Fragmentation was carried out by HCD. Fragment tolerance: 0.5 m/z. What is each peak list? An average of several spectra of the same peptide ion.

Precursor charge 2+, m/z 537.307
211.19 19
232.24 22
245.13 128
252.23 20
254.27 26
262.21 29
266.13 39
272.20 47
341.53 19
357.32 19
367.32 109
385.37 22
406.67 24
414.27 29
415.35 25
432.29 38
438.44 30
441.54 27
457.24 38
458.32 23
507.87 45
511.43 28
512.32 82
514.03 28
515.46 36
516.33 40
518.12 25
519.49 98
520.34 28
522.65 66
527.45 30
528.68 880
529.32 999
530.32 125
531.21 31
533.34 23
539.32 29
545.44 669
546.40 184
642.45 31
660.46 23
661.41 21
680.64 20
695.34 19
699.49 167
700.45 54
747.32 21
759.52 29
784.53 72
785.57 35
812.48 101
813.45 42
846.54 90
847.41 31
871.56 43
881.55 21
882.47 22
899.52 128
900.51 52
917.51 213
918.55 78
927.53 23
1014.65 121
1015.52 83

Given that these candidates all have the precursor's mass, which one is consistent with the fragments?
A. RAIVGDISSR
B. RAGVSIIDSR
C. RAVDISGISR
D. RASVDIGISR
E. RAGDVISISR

Choose D, RASVDIGISR. Matches among the b and y ions: 8 for A, 6 for B, 11 for C, 14 for D and 7 for E.

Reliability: very high, 99%
Matched peaks:
262.21  y2
432.29  y4
545.44  y5
660.46  y6
759.52  y7
846.54  y8
917.51  y9
529.32  b5
699.49  b7
812.48  b8
899.52  b9
245.13  y2-17
357.32  y3-18
527.45  y5-18
211.19  b2-17
512.32  b5-17
881.55  b9-18
882.47  b9-17
784.53  a8
871.56  a9
528.68  prec-18^2+
530.32  b5 isotope
546.40  y5 isotope
700.45  b7 isotope
813.45  b8 isotope
847.41  y8 isotope
918.55  y9 isotope